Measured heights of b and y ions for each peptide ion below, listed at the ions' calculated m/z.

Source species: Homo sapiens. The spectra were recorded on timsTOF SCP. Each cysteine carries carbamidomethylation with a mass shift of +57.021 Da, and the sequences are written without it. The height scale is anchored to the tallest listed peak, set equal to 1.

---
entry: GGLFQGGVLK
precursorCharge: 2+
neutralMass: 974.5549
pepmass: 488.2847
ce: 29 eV
x: [359.27, 416.29, 473.31, 601.37, 617.30, 748.44, 861.52]
intensity: [0.890, 0.805, 0.746, 0.754, 0.712, 1.000, 0.746]
ann: ["y3", "y4", "y5", "y6", "b7", "y7", "y8"]

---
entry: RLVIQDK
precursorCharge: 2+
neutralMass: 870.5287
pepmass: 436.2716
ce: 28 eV
x: [262.14, 270.19, 369.26, 390.20, 482.34, 503.28, 602.35, 610.40, 715.43, 725.43]
intensity: [0.116, 0.176, 0.422, 0.048, 1.000, 0.123, 0.120, 0.498, 0.066, 0.148]
ann: ["y2", "b2", "b3", "y3", "b4", "y4", "y5", "b5", "y6", "b6"]

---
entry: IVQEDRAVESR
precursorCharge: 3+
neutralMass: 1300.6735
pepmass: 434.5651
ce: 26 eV
x: [262.15, 359.20, 371.20, 391.19, 416.72, 481.24, 490.26, 545.27, 561.30, 594.80, 832.43, 1089.53]
intensity: [0.172, 0.336, 0.225, 0.246, 0.186, 0.254, 0.141, 1.000, 0.242, 0.281, 0.230, 0.082]
ann: ["y2", "y6++", "b6++", "y3", "y7++", "y8++", "y4", "y9++", "y5", "y10++", "y7", "y9"]

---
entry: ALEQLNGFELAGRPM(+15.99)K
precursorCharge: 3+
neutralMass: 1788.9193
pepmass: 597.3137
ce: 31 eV
x: [391.20, 442.23, 555.31, 561.29, 604.32, 618.31, 674.86, 675.36, 788.44, 803.41, 859.95]
intensity: [0.497, 0.394, 0.546, 1.000, 0.344, 0.536, 0.536, 0.995, 0.524, 0.792, 0.202]
ann: ["y3", "b4", "b5", "y10++", "y5", "y11++", "y12++", "y6", "y7", "y14++", "y15++"]

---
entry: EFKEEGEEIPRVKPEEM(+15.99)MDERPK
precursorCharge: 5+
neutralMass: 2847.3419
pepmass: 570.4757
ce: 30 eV
x: [400.27, 529.31, 534.26, 639.28, 644.34, 786.41, 1051.45]
intensity: [0.676, 0.971, 0.924, 0.752, 0.876, 1.000, 0.219]
ann: ["y3", "y4", "b4", "y10++", "y5", "b13++", "y8"]

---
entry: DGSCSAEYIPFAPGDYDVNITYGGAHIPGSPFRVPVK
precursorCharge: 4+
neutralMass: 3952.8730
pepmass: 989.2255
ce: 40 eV
x: [343.23, 507.15, 578.19, 598.86, 707.23, 841.46, 870.29, 891.99, 983.38, 986.58, 1005.55, 1080.43, 1083.63, 1194.13, 1298.54, 1328.68]
intensity: [0.458, 0.832, 0.093, 1.000, 0.897, 0.869, 0.580, 0.486, 0.888, 0.393, 0.645, 0.374, 0.664, 0.897, 0.336, 0.795]
ann: ["y3", "b5", "b6", "y11++", "b7", "y16++", "b8", "y17++", "b9", "y9", "y19++", "b10", "y10", "y22++", "b12", "y25++"]

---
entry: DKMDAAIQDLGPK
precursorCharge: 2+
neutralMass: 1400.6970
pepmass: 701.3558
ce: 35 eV
x: [414.27, 490.20, 529.30, 561.23, 657.36, 770.44, 841.48, 912.51, 1027.54, 1158.58]
intensity: [0.825, 0.562, 1.000, 0.525, 0.336, 0.416, 0.190, 0.569, 0.380, 0.599]
ann: ["y4", "b4", "y5", "b5", "y6", "y7", "y8", "y9", "y10", "y11"]

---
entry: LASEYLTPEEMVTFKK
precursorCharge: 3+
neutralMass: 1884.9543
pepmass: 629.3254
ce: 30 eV
x: [272.16, 422.28, 441.74, 523.32, 554.79, 564.27, 605.31, 622.39, 661.85, 677.35, 743.39, 753.43, 778.40, 851.42, 886.94, 1004.49, 1108.57, 1209.62, 1485.77]
intensity: [0.518, 0.287, 1.000, 0.302, 0.662, 0.415, 0.713, 0.415, 0.774, 0.420, 0.790, 0.338, 0.441, 0.713, 0.323, 0.313, 0.297, 0.338, 0.200]
ann: ["b3", "y3", "y7++", "y4", "y9++", "b5", "y10++", "y5", "y11++", "b6", "y12++", "y6", "b7", "y14++", "y15++", "b9", "y9", "y10", "y12"]

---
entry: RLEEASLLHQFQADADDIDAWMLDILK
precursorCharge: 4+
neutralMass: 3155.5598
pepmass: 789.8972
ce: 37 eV
x: [260.20, 373.28, 459.76, 488.31, 525.29, 552.79, 589.32, 599.31, 601.39, 662.85, 686.35, 726.88, 732.43, 762.40, 819.92, 855.43, 912.95, 918.51, 970.46, 989.55, 1027.00, 1049.57, 1084.52, 1104.58, 1120.03, 1217.66]
intensity: [0.500, 0.351, 0.476, 0.486, 0.457, 0.269, 0.255, 0.298, 0.476, 0.755, 0.274, 0.303, 0.615, 0.346, 0.851, 0.433, 0.298, 1.000, 0.620, 0.125, 0.370, 0.168, 0.394, 0.341, 0.106, 0.341]
ann: ["y2", "y3", "y7++", "y4", "b9++", "y9++", "b10++", "b5", "y5", "b11++", "b6", "b12++", "y6", "b13++", "b14++", "b15++", "b16++", "y7", "b17++", "y8", "b18++", "b9", "b19++", "y9", "b20++", "y10"]

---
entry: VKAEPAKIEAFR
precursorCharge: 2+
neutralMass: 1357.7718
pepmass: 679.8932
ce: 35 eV
x: [428.25, 525.30, 635.35, 724.44, 763.45, 931.54, 1060.58, 1131.62]
intensity: [0.726, 0.495, 0.537, 0.968, 0.769, 1.000, 0.337, 0.105]
ann: ["b4", "b5", "y5", "b7", "y6", "y8", "y9", "y10"]

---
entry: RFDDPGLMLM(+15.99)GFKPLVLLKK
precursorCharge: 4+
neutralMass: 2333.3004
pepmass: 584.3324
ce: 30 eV
x: [275.21, 419.20, 466.72, 501.38, 534.23, 543.38, 571.89, 596.78, 600.44, 688.30, 701.95, 713.53, 767.47, 801.39, 810.58, 852.52, 932.43, 938.68, 1142.77]
intensity: [0.791, 0.314, 1.000, 0.222, 0.477, 0.876, 0.595, 0.745, 0.418, 0.882, 0.542, 0.523, 0.706, 0.634, 0.510, 0.327, 0.458, 0.320, 0.359]
ann: ["y2", "b3", "b8++", "y4", "b4", "y9++", "y10++", "b10++", "y5", "b6", "y12++", "y6", "y13++", "b7", "y7", "y15++", "b8", "y8", "y10"]

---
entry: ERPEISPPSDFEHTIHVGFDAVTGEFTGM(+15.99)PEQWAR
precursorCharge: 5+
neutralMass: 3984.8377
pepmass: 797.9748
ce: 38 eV
x: [356.68, 393.70, 432.24, 512.25, 554.77, 712.36, 786.39, 868.42, 933.42, 1057.49, 1091.49]
intensity: [0.972, 0.824, 0.667, 0.722, 0.621, 0.824, 1.000, 0.546, 0.583, 0.509, 0.389]
ann: ["b6++", "y6++", "y3", "b4", "b10++", "b6", "y6", "b15++", "y7", "y19++", "y9"]

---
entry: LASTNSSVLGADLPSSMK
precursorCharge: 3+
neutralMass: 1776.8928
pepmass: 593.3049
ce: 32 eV
x: [365.19, 452.22, 453.22, 487.25, 509.77, 549.27, 661.32, 662.35, 760.38, 777.38, 848.42, 905.44, 1018.52]
intensity: [0.512, 0.685, 0.790, 0.451, 0.716, 1.000, 0.593, 0.624, 0.278, 0.401, 0.512, 0.802, 0.185]
ann: ["y3", "y4", "y9++", "b5", "y10++", "y5", "b7", "y6", "b8", "y7", "y8", "y9", "y10"]

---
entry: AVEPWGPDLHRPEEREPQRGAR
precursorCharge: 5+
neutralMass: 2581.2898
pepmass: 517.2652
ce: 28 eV
x: [300.16, 342.70, 549.79, 809.42]
intensity: [0.368, 1.000, 0.587, 0.467]
ann: ["b3", "y6++", "y9++", "y13++"]